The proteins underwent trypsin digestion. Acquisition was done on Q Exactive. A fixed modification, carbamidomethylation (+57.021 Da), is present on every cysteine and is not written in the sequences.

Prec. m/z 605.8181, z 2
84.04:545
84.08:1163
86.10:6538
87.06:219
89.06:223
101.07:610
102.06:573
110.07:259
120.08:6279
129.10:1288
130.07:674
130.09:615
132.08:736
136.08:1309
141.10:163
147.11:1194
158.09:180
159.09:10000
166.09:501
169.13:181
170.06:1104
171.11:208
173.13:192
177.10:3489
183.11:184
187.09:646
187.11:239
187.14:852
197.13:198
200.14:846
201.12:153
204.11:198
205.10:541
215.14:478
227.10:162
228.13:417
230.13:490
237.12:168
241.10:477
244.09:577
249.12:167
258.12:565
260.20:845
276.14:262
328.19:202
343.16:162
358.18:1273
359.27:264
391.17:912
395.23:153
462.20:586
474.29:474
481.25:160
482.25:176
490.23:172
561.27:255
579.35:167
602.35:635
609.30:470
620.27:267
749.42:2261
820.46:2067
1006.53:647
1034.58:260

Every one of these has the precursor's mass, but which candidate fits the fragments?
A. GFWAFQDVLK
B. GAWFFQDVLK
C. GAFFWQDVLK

Answer: A (GFWAFQDVLK). b and y ions matched to peaks: 10 for A, 6 for B and 6 for C.

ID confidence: 99%
Interpreted peaks: y1+ (147.11), y2+ (260.20), y3+ (359.27), y4+ (474.29), y5+ (602.35), y6+ (749.42), y7+ (820.46), y8+ (1006.53), b2+ (205.10), b3+ (391.17), y1-H2O+ (129.10), y1-NH3+ (130.09), b2-H2O+ (187.09), a2+ (177.10), internal WA-CO (230.13), internal QD (244.09), internal WA (258.12), internal FQ (276.14), internal DVL (328.19), internal QDV (343.16), internal AFQD (462.20), internal FQDV (490.23), immonium Q-NH3 (84.04), immonium K-NH3 (84.08), immonium L/I (86.10), immonium Q (101.07), immonium F (120.08), immonium W (159.09)